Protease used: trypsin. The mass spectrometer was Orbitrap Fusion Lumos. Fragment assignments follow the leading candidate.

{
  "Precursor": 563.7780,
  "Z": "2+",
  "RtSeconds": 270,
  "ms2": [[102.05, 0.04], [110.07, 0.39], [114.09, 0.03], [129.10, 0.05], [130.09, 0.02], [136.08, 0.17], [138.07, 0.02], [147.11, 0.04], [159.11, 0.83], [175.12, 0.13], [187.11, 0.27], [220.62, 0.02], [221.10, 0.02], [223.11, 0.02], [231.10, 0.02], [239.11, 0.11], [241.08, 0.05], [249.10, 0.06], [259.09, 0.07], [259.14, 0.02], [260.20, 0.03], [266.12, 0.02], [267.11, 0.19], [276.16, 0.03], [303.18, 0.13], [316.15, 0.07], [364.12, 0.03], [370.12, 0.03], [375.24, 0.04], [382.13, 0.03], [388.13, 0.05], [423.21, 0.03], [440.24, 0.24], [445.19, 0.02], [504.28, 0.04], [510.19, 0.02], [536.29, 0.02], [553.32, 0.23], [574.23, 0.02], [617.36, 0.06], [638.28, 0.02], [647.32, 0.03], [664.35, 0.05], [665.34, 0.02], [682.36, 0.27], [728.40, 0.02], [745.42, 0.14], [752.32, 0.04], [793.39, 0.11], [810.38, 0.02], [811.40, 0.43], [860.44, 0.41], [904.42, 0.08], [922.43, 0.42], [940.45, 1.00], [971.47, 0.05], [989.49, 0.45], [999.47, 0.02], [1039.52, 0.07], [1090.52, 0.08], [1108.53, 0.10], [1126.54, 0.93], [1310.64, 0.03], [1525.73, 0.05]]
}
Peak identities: y1 +R = 175.12, y2 +T = 276.16, y3 +V = 375.24, y4 +E = 504.28, y5 +L = 617.36, y6 +Q = 745.42, y7 +D = 860.44, y8 +E = 989.49, b2 +HE = 267.11, b3 +D = 382.13, b4 +Q = 510.19, b6 +LE = 752.32, y2-NH3 = 259.14, y6-NH3 = 728.40, y8-H2O = 971.47, b2-H2O = 249.10, b3-H2O = 364.12, a2 = 239.11, p = 1126.54, imm(E) = 102.05, imm(H) = 110.07
Peptide candidates:
1. HEDQLEVTR [99%]
Mods: none; Precursor mass error: -0.0 ppm; Explained intensity: 38%; Cleavages seen: 8 of 8; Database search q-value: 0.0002; Precursor neutral mass: 1125.541 Da; Residues whose order the peaks leave open: none
Probably co-isolated: SVEEELHQR [z=2] - b2 = 187.11, y2 = 303.18, b3 = 316.15, y3 = 440.24, b4 = 445.19, y4 = 553.32, b5 = 574.23, y5 = 682.36, y6 = 811.40, y7 = 940.45, y8 = 1039.52